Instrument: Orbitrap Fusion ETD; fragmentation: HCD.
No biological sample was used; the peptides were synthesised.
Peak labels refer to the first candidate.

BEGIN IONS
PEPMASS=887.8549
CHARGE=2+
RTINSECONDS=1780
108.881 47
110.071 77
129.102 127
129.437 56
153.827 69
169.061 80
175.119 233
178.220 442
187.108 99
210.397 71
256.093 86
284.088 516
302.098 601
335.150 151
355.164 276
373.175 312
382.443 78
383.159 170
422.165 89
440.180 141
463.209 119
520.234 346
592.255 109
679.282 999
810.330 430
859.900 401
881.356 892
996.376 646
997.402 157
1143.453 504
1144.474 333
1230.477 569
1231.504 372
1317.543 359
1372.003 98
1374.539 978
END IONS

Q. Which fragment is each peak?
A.
ion	m/z
y5	679.282
y12	1374.539
y7	881.356
y8	996.376
b3	302.098
y10	1230.477
b3-H2O	284.088
y9	1143.453
y6	810.330
y9+i	1144.474
y1	175.119
b4-H2O	383.159
y2	335.150
b5-H2O	440.180
y3	463.209
y4	592.255
b2-H2O	169.061

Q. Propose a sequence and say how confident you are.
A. EGDVGSSFDAMSEQC(cam)R (confidence 0.99)

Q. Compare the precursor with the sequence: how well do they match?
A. Against the calculated m/z of 887.8540, the error is +1.0 ppm.

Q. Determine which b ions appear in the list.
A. b3.

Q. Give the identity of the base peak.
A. The peak at m/z 679.282 is assigned to y5, which represents the last 5 residues (SEQCR), charge 1+.